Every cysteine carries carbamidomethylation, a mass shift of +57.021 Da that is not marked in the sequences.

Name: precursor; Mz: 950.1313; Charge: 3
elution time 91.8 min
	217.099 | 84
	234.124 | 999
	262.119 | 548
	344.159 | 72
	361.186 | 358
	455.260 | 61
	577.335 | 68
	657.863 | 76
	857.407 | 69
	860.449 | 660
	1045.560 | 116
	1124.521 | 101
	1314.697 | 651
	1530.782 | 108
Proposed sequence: NFVGLADGTQEWTDPATGKPGEGPLYK [fairly high, 90%]
Chemical formula: C128H190N32O42
Intensity explained: 95%
Bonds covered: 7 of 26
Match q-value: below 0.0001
Ions assigned:
234.12: a2+
262.12: b2+
344.16: b3-NH3+
361.19: b3+
455.26: internal PATGK
577.34: y5+
657.86: y13++
857.41: b9-H2O+
860.45: y8+
1045.56: y10+
1314.70: y13+
1530.78: y15+

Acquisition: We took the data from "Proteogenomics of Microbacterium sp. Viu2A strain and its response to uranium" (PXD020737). The specimen is from Microbacterium sp. Protein digestion was performed with trypsin. These spectra were measured on Q Exactive HF.